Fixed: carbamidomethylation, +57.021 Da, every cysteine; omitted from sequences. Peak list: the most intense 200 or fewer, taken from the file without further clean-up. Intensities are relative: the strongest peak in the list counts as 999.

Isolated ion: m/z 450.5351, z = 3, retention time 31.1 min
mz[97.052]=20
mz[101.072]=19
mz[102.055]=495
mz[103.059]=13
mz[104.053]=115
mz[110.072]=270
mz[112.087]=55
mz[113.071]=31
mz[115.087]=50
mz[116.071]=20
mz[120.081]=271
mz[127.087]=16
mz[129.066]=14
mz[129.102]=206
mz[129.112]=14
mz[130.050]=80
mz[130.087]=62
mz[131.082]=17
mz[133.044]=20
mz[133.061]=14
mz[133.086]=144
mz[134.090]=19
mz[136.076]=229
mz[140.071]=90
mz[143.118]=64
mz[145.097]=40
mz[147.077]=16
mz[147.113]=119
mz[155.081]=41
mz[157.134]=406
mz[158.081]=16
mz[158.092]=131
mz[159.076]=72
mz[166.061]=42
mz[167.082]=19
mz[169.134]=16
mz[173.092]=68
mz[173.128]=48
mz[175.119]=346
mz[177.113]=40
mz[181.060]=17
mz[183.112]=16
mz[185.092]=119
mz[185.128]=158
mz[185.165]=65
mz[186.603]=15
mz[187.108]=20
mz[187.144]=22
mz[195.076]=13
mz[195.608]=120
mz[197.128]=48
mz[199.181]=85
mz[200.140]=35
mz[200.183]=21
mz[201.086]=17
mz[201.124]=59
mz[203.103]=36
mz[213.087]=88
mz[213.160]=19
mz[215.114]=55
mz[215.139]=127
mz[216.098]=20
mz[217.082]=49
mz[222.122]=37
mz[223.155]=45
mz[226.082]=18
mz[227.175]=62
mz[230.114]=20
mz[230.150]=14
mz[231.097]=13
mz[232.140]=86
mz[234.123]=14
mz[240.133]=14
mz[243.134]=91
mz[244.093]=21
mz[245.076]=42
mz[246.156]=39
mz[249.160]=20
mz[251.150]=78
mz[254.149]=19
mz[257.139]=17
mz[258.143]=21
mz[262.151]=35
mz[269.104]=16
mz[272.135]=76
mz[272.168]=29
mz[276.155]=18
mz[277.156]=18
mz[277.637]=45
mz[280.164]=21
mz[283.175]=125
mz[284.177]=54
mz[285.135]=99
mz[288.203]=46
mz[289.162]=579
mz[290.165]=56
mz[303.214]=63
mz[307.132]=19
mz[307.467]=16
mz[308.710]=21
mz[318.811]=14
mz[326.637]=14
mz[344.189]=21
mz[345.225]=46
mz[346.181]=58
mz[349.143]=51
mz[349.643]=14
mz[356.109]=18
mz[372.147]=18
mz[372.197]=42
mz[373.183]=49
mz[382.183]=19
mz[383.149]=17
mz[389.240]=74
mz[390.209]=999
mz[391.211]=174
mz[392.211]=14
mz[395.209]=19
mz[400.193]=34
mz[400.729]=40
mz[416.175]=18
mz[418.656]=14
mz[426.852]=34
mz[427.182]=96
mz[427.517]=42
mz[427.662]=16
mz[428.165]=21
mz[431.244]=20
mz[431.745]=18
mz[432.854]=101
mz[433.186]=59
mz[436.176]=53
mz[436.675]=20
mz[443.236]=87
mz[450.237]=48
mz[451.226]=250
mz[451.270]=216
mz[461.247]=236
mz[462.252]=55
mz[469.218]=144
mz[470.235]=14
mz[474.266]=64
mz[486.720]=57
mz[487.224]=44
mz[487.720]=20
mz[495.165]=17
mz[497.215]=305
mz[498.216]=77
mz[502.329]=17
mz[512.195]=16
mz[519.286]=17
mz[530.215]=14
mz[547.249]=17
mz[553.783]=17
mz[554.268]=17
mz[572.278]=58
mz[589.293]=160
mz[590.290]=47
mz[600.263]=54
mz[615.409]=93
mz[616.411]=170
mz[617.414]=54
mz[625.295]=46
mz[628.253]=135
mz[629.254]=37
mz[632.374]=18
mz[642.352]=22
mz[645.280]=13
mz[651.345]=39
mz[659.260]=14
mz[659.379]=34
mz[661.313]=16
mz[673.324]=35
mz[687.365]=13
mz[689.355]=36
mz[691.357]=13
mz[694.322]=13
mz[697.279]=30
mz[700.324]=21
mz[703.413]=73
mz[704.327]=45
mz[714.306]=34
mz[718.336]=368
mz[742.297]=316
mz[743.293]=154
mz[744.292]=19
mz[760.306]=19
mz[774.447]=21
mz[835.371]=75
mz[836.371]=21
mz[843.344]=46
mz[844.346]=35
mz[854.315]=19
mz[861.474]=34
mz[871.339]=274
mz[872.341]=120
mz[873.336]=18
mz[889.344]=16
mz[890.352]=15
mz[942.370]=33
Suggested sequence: ETFHMNEATGGR [confident]
Mods: none | Elemental formula: C55H84N18O20S | Matched intensity: 49% | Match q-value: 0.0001 | Taxon: Giardia intestinalis
Annotated peaks: y1 at 175.119; y2 at 232.140; y3 at 289.162; y4 at 390.209; y4²⁺ at 195.608; y5 at 461.247; y7 at 704.327; y8 at 835.371; y9²⁺ at 486.720; b2 at 231.097; b6 at 760.306; b7 at 889.344; y1-NH3 at 158.092; y2-NH3 at 215.114; y3-NH3 at 272.135; y4-H2O at 372.197; y4-NH3 at 373.183; y4-H2O²⁺ at 186.603; y5-H2O at 443.236; y5-H2O²⁺ at 222.122; y6-H2O at 572.278; b2-H2O at 213.087; b4-H2O at 497.215; b5-H2O at 628.253; b6-H2O at 742.297; b6-NH3²⁺ at 372.147; b7-H2O at 871.339; b7-H2O²⁺ at 436.176; b8-H2O at 942.370; a1 at 102.055; a2 at 203.103; int. TG-CO at 131.082; int. AT-CO at 145.097; int. AT-H2O at 155.081; int. TG at 159.076; int. AT at 173.092; int. EA at 201.086; int. TGG at 216.098; int. NE-H2O at 226.082; int. ATG at 230.114; int. NE at 244.093; int. FH-CO at 257.139; int. HM at 269.104; int. FH at 285.135; int. HMN at 383.149; int. FHM at 416.175; int. HMNE at 512.195; int. FHMN at 530.215; Imm-M at 104.053; Imm-H at 110.072; Imm-R-NH3 at 112.087; Imm-F at 120.081; Imm-R at 129.112; a1 iso1 at 103.059; y3 iso1 at 290.165; y4 iso1 at 391.211; y4 iso2 at 392.211; b7-H2O²⁺ iso1 at 436.675; y5 iso1 at 462.252; y9²⁺ iso1 at 487.224; b4-H2O iso1 at 498.216; b5-H2O iso1 at 629.254; y8 iso1 at 836.371; b7-H2O iso1 at 872.341; b7 iso1 at 890.352

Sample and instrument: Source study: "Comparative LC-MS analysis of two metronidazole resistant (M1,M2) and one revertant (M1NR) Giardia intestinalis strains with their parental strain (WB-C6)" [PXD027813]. Sample organism: Giardia lamblia ATCC 50803. Recorded for this sample: material: trophozoite cells; medium: TYI-S-33; strain: WB-C6; genotype: parental, metronidazole sensitive. The peptides come from proteins digested with trypsin. Spectra from Q Exactive Plus, fragmentation method HCD.